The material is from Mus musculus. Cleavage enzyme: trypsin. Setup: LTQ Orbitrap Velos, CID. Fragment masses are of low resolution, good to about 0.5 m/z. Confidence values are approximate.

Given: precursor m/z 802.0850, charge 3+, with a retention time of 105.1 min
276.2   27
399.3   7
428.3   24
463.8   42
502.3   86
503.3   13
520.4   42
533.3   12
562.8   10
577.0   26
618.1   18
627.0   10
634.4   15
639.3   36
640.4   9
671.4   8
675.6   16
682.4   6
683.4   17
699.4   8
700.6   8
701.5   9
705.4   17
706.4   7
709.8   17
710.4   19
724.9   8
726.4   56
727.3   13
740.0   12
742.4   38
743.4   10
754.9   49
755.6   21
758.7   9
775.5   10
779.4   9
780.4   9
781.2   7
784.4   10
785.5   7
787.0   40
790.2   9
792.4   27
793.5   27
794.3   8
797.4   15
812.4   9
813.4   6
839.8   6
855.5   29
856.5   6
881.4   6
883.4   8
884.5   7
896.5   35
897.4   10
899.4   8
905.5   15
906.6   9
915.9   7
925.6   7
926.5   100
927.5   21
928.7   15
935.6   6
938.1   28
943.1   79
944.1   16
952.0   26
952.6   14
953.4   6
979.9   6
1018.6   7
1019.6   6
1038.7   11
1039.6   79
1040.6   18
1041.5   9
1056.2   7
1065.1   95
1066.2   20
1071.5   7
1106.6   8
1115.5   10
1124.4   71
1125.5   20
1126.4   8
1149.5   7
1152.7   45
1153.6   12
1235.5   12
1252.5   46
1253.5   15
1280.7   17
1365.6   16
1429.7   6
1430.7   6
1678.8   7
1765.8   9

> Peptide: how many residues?
Number of residues: 18.

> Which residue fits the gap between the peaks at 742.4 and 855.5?
Gap of 113.1 observed, consistent with residue mass 113.1 for leucine or isoleucine (L/I).

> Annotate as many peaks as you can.
  276.2 y2
  502.3 y4
  639.3 y5
  726.4 y6
  797.4 y7
  399.3 y7++
  896.5 y8
  1124.4 y9
  562.8 y9++
  1252.5 y10
  627.0 y10++
  1365.6 y11
  683.4 y11++
  740.0 y12++
  775.5 y13++
  1038.7 y17++
  671.4 b3
  742.4 b4
  855.5 b5
  926.5 b6
  463.8 b6++
  1039.6 b7
  520.4 b7++
  1152.7 b8
  577.0 b8++
  1280.7 b9
  754.9 b10++
  1678.8 b12
  1765.8 b13
  883.4 b13++
  952.0 b14++
  1065.1 b16++
  1115.5 b17++
  779.4 y7-H2O
  943.1 b14-H2O++
  1056.2 b16-H2O++
  1106.6 b17-H2O++ or y9-H2O
  503.3 y4 isotope
  640.4 y5 isotope
  727.3 y6 isotope
  743.4 b4 isotope
  856.5 b5 isotope
  897.4 y8 isotope
  927.5 b6 isotope
  1040.6 b7 isotope
  1125.5 y9 isotope
  1153.6 b8 isotope
  1253.5 y10 isotope

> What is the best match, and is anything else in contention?
[+229.1629]-VC[+125.0477]NALALLQC[+125.0477]VASHPETR (prob. 99%)